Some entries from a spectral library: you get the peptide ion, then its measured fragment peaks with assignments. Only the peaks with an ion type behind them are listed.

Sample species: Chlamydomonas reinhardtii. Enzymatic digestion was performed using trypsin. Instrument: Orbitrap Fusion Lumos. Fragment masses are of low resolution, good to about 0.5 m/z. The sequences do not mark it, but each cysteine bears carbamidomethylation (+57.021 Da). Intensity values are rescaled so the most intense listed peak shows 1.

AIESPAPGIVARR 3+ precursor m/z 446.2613
157.05, 0.427 a2 or y1-18
175.14, 0.106 y1
185.12, 0.099 b2
202.08, 1.000 y3(2+)
251.15, 0.102 y4(2+)
296.22, 0.047 b3-18
384.75, 0.208 y7(2+)
402.32, 0.061 y3
420.23, 0.041 y8(2+)
468.75, 0.113 y9(2+) or b10(2+)
512.32, 0.063 y10(2+)
576.85, 0.071 y11(2+)
768.48, 0.094 y7
Match confidence: 0.99

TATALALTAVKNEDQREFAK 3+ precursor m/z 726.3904
145.12, 0.759 a2
147.10, 0.234 y1
173.15, 1.000 b2
256.09, 0.474 b3-18
274.14, 0.278 b3
327.20, 0.378 b4-18
650.31, 0.300 y5
682.25, 0.253 y11(2+)
761.36, 0.248 y6-17
768.35, 0.304 y13(2+)
778.42, 0.533 y6
860.42, 0.243 y15(2+)
893.43, 0.226 y7
917.49, 0.245 y16(2+)
1136.51, 0.414 y9
1264.67, 0.380 y10
1265.66, 0.336 y10 iso1
Match confidence: 0.99

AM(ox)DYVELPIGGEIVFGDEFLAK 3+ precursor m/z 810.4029
147.09, 0.299 y1
201.09, 0.279 b2-18 or y2-17
218.14, 0.303 y2
219.09, 0.388 b2
331.21, 0.272 y3
334.13, 0.558 b3
390.18, 0.228 y7(2+)
468.21, 0.257 b8(2+)
596.22, 0.275 b5
607.29, 0.314 y5
725.21, 0.335 b6
779.40, 0.656 y7
838.26, 0.481 b7
926.49, 1.000 y8
927.49, 0.490 y8 iso1
1025.52, 0.513 y9
Match confidence: 0.99

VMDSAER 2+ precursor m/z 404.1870
104.07, 0.344 immonium M
158.11, 0.336 y1-17
175.12, 0.839 y1
203.11, 0.895 a2
231.05, 0.091 b2
287.20, 0.148 y2-17
358.20, 0.102 y3-17
375.14, 0.113 y3
445.21, 0.078 y4-17
462.21, 0.926 y4
463.20, 0.212 y4 iso1
559.19, 0.108 y5-18
560.25, 0.142 y5-17
577.22, 1.000 y5
578.23, 0.297 y5 iso1
708.30, 0.502 y6
709.29, 0.148 y6 iso1
Match confidence: 0.99

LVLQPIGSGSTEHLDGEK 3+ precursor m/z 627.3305
147.09, 0.238 y1
185.13, 1.000 a2
213.16, 0.721 b2
333.19, 0.235 y3
448.24, 0.251 y4
561.25, 0.179 y5
599.75, 0.114 y12-18(2+)
608.83, 0.217 y12(2+)
698.38, 0.315 y6
699.31, 0.187 y6 iso1
714.26, 0.174 y14(2+)
769.35, 0.245 y15-17(2+) or y15-18(2+)
827.50, 0.152 y7
928.41, 0.137 y8
1015.49, 0.110 y9
1072.55, 0.173 y10
1216.59, 0.591 y12
1217.56, 0.340 y12 iso1
Match confidence: 0.99